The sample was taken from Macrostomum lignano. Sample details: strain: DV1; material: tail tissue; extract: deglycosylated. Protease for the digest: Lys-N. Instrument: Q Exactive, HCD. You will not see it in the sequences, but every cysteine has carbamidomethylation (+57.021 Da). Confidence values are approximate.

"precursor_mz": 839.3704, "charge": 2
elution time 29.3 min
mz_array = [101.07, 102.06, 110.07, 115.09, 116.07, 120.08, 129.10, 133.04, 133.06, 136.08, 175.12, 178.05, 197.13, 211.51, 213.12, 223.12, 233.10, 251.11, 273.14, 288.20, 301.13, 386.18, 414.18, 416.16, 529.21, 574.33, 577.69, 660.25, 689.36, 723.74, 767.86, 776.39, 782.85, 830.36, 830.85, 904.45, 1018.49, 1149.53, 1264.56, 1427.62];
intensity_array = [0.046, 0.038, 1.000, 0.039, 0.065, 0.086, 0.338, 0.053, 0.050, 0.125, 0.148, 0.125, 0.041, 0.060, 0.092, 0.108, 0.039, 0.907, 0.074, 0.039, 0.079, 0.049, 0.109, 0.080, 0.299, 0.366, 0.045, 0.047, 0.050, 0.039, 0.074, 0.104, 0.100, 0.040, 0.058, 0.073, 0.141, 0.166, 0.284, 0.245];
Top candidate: [+42.0106]-AHYDMNQSDGTQLR [99%]
Mods: acetylation on the N-terminus
Theoretical neutral mass: 1676.7213 Da
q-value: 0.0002
Marked peaks: 110.07 is imm. H, 251.11 is b2, 574.33 is y5, 529.21 is b4, 1264.56 is y11, 1427.62 is y12, 1149.53 is y10, 175.12 is y1, 1018.49 is y9, 136.08 is imm. Y, 414.18 is b3, 223.12 is a2, 776.39 is y7, 782.85 is y13^2+, 416.16 is int(HYD), 301.13 is int(HY), 273.14 is int(HY-28), 904.45 is y8, 830.85 is p-17^2+, 689.36 is y6, 386.18 is a3, 660.25 is b5, 101.07 is imm. Q, 233.10 is b2-18, 288.20 is y2